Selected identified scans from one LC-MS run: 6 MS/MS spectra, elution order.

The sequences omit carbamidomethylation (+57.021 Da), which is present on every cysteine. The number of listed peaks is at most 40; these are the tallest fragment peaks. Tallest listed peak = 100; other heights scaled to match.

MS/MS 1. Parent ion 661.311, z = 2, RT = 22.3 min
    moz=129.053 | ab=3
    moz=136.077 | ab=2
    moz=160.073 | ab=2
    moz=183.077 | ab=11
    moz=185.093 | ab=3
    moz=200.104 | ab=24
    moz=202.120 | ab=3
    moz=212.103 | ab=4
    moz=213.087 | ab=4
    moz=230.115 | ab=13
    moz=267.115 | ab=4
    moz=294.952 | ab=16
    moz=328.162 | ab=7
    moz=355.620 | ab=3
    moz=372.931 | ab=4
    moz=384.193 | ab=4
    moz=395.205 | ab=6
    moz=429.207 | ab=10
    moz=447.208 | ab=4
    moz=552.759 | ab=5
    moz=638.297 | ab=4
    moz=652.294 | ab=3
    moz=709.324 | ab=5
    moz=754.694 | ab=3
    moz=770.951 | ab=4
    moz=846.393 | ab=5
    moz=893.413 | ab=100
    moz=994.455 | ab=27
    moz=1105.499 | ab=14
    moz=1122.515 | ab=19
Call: AQQTPSAQDYGR (99%)
Species: Homo sapiens
Annotated peaks:
395.205 → y3
638.297 → y5
709.324 → y6
893.413 → y8
447.208 → y8^2
994.455 → y9
1122.515 → y10
200.104 → b2
328.162 → b3
429.207 → b4
1105.499 → y10-17
552.759 → y10-18^2
183.077 → b2-17
652.294 → prec-18^2
185.093 → internal PS
202.120 → internal QT-28
212.103 → internal QT-18
230.115 → internal QT
136.077 → Y immonium

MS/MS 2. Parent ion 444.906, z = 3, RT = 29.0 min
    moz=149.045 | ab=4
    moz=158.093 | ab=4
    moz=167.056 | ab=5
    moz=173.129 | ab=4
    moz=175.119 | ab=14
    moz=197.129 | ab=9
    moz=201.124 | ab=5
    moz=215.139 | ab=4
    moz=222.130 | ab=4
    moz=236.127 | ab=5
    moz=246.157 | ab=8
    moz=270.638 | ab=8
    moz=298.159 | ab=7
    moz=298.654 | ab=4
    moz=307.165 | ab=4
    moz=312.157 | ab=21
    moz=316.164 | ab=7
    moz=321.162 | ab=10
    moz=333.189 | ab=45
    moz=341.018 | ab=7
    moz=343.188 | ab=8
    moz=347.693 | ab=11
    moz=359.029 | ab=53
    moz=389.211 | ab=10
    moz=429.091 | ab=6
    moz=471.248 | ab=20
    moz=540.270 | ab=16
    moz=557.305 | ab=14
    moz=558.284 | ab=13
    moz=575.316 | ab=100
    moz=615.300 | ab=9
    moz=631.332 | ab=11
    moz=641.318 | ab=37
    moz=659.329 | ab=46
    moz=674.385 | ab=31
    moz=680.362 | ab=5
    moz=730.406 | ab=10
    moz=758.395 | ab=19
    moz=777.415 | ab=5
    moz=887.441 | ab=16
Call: RWQSTVEISAR (99%)
Species: Homo sapiens
Annotated peaks:
175.119 → y1
246.157 → y2
333.189 → y3
575.316 → y5
674.385 → y6
343.188 → b2
471.248 → b3
236.127 → b3^2
558.284 → b4
659.329 → b5
758.395 → b6
887.441 → b7
158.093 → y1-17
316.164 → y3-17
557.305 → y5-18
540.270 → b4-18
270.638 → b4-18^2
641.318 → b5-18
321.162 → b5-18^2
631.332 → a5
730.406 → a6
173.129 → internal TV-28
201.124 → internal TV

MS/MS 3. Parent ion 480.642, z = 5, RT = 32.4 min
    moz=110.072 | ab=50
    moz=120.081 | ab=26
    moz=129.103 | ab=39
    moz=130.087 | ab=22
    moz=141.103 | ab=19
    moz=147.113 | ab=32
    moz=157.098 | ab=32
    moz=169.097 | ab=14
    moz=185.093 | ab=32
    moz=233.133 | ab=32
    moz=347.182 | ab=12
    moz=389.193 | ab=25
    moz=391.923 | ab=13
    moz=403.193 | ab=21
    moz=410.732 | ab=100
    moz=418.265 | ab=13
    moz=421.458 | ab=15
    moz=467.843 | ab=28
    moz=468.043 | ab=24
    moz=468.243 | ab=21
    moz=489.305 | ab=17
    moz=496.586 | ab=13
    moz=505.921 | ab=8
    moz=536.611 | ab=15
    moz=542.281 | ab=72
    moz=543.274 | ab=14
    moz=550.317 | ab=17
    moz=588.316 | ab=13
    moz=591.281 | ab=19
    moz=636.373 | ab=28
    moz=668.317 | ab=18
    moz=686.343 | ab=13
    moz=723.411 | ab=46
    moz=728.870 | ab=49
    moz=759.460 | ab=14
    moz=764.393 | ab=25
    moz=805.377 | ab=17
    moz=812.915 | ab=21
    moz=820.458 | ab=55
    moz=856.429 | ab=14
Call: M[Oxidation]LDKSPSPASGHFAHPSFAASLK (99%)
Species: Homo sapiens
Annotated peaks:
147.113 → y1
418.265 → y4
489.305 → y5
636.373 → y6
723.411 → y7
820.458 → y8
410.732 → y8^2
588.316 → y11^2
728.870 → y14^2
764.393 → y15^2
812.915 → y16^2
542.281 → y16^3
856.429 → y17^2
591.281 → b5
129.103 → y1-18
130.087 → y1-17
233.133 → a2
467.843 → prec-64^5
141.103 → internal PA-28
157.098 → internal SP-28
169.097 → internal PA
185.093 → internal SP
110.072 → H immonium
120.081 → F immonium
468.043 → prec-64^5 M+1
468.243 → prec-64^5 M+2

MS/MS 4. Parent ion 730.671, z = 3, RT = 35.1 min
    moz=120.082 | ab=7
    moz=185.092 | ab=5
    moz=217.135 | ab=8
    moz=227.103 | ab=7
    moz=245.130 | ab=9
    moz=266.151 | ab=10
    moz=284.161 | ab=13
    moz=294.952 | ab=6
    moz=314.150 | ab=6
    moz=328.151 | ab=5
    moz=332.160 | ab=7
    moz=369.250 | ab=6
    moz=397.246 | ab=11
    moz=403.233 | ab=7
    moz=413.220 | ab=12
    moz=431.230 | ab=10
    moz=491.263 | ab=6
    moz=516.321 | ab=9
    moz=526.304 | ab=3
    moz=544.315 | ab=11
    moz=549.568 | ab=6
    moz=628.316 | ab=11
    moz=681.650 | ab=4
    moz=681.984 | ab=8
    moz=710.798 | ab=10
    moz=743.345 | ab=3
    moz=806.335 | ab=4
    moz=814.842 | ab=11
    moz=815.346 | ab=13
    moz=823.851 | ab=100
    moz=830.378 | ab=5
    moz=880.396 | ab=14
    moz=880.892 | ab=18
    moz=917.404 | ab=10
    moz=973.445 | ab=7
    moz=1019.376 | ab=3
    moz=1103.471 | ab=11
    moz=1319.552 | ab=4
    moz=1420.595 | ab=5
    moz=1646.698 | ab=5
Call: FPSVIPETSEGESSDHTTNR (99%)
Species: Homo sapiens
Annotated peaks:
491.263 → y4
628.316 → y5
743.345 → y6
830.378 → y7
917.404 → y8
1103.471 → y10
1319.552 → y12
1420.595 → y13
710.798 → y13^2
1646.698 → y15
823.851 → y15^2
880.396 → y16^2
973.445 → y18^2
681.650 → y19^3
245.130 → b2
332.160 → b3
431.230 → b4
544.315 → b5
814.842 → y15-18^2
815.346 → y15-17^2
314.150 → b3-18
413.220 → b4-18
526.304 → b5-18
217.135 → a2
403.233 → a4
516.321 → a5
185.092 → internal PS
227.103 → internal PE
266.151 → internal PSV-18
284.161 → internal PSV
328.151 → internal PET
397.246 → internal PSVI
120.082 → F immonium
681.984 → y19^3 M+1
880.892 → y16^2 M+1

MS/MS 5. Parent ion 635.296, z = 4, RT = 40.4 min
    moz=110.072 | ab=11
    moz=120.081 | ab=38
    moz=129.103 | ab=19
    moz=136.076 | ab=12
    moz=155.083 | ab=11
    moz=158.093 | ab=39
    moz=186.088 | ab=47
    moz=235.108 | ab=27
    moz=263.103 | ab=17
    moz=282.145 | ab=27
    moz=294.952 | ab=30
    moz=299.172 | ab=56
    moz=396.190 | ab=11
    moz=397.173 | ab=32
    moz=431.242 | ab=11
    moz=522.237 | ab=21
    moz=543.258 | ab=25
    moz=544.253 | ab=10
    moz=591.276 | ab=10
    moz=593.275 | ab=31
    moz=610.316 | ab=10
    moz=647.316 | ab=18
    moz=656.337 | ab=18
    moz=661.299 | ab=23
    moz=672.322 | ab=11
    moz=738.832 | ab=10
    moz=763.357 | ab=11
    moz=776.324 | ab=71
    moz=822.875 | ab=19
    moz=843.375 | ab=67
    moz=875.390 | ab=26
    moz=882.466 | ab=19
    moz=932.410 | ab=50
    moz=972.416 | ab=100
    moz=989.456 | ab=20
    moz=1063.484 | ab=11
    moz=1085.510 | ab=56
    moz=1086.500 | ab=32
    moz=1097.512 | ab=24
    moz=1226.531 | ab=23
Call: QAVDFLSNEGHIYSTVDDDHFK at M+1 (90%)
Species: Homo sapiens
Annotated peaks:
431.242 → y3
661.299 → y5
776.324 → y6
875.390 → y7
1063.484 → y9
1226.531 → y10
738.832 → y12^2
932.410 → y16^2
299.172 → b3
129.103 → y1-18
282.145 → b3-17
396.190 → b4-18
397.173 → b4-17
543.258 → b5-18
656.337 → b6-18
591.276 → b11-17^2
647.316 → b12-18^2
822.875 → b15-18^2
235.108 → internal DF-28
263.103 → internal DF
110.072 → H immonium
120.081 → F immonium
136.076 → Y immonium

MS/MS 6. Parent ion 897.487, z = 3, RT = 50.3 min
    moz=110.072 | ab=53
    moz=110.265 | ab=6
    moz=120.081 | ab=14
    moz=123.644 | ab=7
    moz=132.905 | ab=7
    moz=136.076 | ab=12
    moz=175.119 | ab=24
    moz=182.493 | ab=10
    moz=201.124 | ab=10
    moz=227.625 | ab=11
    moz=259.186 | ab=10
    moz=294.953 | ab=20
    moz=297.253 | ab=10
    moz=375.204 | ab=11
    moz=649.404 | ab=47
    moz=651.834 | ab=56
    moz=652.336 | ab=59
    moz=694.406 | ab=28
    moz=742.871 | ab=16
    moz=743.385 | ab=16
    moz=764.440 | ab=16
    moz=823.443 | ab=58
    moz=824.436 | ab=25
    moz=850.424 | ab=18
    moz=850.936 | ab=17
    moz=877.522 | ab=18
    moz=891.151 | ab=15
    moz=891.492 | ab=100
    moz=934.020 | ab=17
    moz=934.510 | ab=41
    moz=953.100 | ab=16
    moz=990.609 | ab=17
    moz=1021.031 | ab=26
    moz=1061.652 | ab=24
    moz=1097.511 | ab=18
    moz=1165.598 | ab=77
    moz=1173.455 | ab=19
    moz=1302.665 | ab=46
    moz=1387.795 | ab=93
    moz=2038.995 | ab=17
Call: RPVINAGDGVGEHPTQALLDIFTIR at M+1 (90%)
Species: Homo sapiens
Annotated peaks:
175.119 → y1
649.404 → y5
764.440 → y6
877.522 → y7
990.609 → y8
1061.652 → y9
1387.795 → y12
694.406 → y12^2
934.020 → y17^2
823.443 → b8
1165.598 → b12
1302.665 → b13
651.834 → b13^2
850.424 → b17^2
1021.031 → b20^2
891.151 → prec-18^3
891.492 → prec-17^3
110.072 → H immonium
120.081 → F immonium
652.336 → b13^2 M+1

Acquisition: Biological source: Homo sapiens. Digestion was done with trypsin. The data were collected using HCD fragmentation.